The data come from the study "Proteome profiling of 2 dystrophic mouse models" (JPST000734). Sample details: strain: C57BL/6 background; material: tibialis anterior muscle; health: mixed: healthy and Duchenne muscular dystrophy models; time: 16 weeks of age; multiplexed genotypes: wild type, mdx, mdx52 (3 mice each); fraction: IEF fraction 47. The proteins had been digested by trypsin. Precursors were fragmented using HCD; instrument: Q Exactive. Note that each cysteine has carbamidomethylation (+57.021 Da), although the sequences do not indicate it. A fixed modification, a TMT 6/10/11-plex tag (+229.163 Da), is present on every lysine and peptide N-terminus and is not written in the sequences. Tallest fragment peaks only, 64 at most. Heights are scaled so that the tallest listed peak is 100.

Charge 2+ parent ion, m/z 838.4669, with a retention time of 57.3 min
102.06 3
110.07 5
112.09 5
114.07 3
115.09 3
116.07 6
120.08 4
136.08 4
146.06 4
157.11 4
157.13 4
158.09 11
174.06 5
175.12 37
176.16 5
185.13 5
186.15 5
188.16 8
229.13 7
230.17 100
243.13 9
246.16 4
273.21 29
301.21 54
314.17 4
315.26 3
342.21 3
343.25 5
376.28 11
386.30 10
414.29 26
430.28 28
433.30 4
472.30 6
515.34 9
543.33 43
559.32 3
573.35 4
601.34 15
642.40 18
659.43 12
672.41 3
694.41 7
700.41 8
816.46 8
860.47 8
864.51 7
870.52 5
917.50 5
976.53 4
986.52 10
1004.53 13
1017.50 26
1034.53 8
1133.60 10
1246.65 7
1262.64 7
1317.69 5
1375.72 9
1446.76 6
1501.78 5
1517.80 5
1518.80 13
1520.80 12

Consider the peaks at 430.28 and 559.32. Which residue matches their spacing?
The step is 129.04; glutamate (E) has residue mass 129.04 and matches it.

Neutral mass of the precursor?
Using (m/z − 1.00728) × 2, the mass is 1674.919 Da.

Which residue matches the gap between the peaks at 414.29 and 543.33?
With a residue mass of 129.04, glutamate (E) matches the gap of 129.04.

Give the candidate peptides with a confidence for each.
ALEVW(+31.99)GSLEALAR (good, 90%)

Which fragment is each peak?
immonium E	102.06
immonium R-NH3	112.09
y1-H2O	157.11
internal AL-CO	157.13
y1-NH3	158.09
y1	175.12
internal AL	185.13
y2-NH3	229.13
whole tag	230.17
internal LE	243.13
y2	246.16
a1	273.21
b1	301.21
internal LEA	314.17
y3-NH3	342.21
a2	386.30
b2	414.29
y4	430.28
a3	515.34
b3	543.33
y5	559.32
b4	642.40
y6	672.41
y8	816.46
b5	860.47
b6	917.50
a7	976.53
b7-H2O	986.52
b7	1004.53
y9-NH3	1017.50
y9	1034.53
y10	1133.60
b9	1246.65
y11	1262.64
b10	1317.69
y12	1375.72